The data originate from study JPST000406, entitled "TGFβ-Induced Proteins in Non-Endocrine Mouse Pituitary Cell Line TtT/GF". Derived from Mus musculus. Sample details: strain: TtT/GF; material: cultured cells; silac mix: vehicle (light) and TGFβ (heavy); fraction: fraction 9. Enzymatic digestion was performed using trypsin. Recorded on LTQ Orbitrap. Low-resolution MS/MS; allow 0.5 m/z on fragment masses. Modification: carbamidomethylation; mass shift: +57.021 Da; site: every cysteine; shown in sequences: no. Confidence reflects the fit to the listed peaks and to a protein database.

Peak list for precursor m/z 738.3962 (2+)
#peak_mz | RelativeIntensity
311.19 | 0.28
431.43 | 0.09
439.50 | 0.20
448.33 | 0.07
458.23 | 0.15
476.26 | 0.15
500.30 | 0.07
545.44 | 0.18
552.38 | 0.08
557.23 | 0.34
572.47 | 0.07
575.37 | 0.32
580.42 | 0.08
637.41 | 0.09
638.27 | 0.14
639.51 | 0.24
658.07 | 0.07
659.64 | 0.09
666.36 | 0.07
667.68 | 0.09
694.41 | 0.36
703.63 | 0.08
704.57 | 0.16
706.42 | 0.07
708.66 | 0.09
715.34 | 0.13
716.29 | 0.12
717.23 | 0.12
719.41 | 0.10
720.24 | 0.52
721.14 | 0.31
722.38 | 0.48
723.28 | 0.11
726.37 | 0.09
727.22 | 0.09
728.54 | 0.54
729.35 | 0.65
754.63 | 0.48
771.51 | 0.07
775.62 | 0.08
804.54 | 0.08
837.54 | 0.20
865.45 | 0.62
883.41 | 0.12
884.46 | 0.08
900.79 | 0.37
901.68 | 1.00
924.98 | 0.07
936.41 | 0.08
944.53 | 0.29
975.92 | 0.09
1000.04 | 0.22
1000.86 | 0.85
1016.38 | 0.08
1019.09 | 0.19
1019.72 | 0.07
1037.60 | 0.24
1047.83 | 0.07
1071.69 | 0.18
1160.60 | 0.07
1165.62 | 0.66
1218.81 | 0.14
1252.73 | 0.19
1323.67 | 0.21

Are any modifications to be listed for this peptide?
Yes, specifically a heavy SILAC label on K14.

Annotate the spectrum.
- y3, 311.19
- y4, 439.50
- y5, 552.38
- y6, 639.51
- y7, 754.63
- y8, 901.68
- y9, 1000.86
- y10, 1071.69
- y11, 1218.81
- y12++, 666.36
- b5, 476.26
- b6, 575.37
- b7, 722.38
- b8, 837.54
- b10, 1037.60
- b11, 1165.62
- b12, 1252.73
- b13, 1323.67
- b5-H2O, 458.23
- b7-H2O, 704.57
- b10-H2O, 1019.72
- a5, 448.33
- precursor-H2O++, 729.35
- b7 isotope, 723.28

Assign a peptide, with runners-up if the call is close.
GSIFAVFDSIQSAK[Label:13C(6)]
Assignment confidence: confident

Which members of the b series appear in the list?
b5, b6, b7, b8, b10, b11, b12 and b13.

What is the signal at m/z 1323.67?
The peak at m/z 1323.67 is b13: the first 13 residues (GSIFAVFDSIQSA), charge 1+.